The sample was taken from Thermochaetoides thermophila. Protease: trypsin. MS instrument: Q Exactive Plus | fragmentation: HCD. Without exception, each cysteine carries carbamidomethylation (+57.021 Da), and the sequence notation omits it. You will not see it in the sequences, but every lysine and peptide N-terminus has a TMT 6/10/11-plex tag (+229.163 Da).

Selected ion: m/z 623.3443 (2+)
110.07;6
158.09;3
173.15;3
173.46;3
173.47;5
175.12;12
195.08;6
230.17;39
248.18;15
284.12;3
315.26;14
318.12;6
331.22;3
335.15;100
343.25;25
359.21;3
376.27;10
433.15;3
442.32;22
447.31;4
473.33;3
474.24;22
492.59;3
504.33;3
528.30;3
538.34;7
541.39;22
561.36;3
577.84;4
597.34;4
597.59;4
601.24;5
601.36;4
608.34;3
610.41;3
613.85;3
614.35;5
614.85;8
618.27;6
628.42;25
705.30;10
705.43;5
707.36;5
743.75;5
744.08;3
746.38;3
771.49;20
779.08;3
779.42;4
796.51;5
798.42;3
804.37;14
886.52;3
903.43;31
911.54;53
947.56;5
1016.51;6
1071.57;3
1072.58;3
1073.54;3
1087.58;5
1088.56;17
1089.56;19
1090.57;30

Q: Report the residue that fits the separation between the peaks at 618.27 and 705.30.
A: They sit 87.03 apart, and that matches serine (S) (residue mass 87.03).

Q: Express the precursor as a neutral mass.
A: Mass (neutral) 1244.674 Da, computed as (m/z − 1.00728) × 2.

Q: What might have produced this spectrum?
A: IVVSPADCR (0.99)

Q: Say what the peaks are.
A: 158.09 is y1-NH3; 175.12 is y1; 230.17 is tag ion; 284.12 is int(PAD); 315.26 is a1; 318.12 is y2-NH3; 335.15 is y2; 343.25 is b1; 433.15 is y3-NH3; 442.32 is b2; 541.39 is b3; 601.24 is y5-NH3; 610.41 is b4-H2O; 618.27 is y5; 628.42 is b4; 705.30 is y6; 796.51 is b6; 804.37 is y7; 903.43 is y8; 911.54 is b7; 1071.57 is b8; 1072.58 is b8 M+1

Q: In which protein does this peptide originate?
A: Phosphatidylserine decarboxylase proenzyme 2 (PSD2, G0SDP0, Chaetomium thermophilum), residues 863 to 871.

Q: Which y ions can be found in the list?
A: y1, y2, y5, y6, y7 and y8.